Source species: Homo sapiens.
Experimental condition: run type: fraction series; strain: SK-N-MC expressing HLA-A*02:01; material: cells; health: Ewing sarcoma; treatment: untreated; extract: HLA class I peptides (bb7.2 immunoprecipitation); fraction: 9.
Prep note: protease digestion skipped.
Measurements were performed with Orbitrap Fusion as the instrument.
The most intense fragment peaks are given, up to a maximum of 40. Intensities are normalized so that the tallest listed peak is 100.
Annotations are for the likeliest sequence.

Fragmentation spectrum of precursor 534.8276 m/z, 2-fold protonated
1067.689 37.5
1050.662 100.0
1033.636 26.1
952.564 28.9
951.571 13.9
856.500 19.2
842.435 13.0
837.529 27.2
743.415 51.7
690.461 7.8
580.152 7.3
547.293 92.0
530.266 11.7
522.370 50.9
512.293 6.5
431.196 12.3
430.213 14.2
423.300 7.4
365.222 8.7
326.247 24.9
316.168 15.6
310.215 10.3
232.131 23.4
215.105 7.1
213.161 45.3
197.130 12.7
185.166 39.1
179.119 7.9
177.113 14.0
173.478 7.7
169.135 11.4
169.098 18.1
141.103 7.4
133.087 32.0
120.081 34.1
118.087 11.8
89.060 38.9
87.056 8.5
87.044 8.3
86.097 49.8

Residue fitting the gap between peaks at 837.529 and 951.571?
Gap: 114.042 | Match: asparagine (N) | Residue mass: 114.043

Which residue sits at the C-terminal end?
That is valine (V).

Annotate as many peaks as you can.
118.087  y1 +V
232.131  y2 +N
547.293  y5 +PAF
743.415  y7 +PV
856.500  y8 +L
213.161  b2 +VI
326.247  b3 +L
423.300  b4 +P
522.370  b5 +V
690.461  b7 +PA
837.529  b8 +F
951.571  b9 +N
215.105  y2-NH3
530.266  y5-NH3
952.564  y9-NH3
185.166  a2
141.103  internal PA-CO
169.098  internal PA
169.135  internal PV-CO
197.130  internal PV
310.215  internal LPV
316.168  internal PAF
365.222  internal PVPA
430.213  internal PAFN
512.293  internal PVPAF
86.097  L/I immonium
87.056  N immonium
120.081  F immonium

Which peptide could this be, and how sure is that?
VILPVPAFNV
Assignment confidence: 99%

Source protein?
Alpha-enolase (ENO1, P06733), residues 143 to 152.

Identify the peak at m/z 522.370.
Assignment for m/z 522.370: b5, i.e. the first 5 residues (VILPV), charge 1+.

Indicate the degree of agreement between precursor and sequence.
The computed m/z is 534.8262; the error is therefore +2.6 ppm.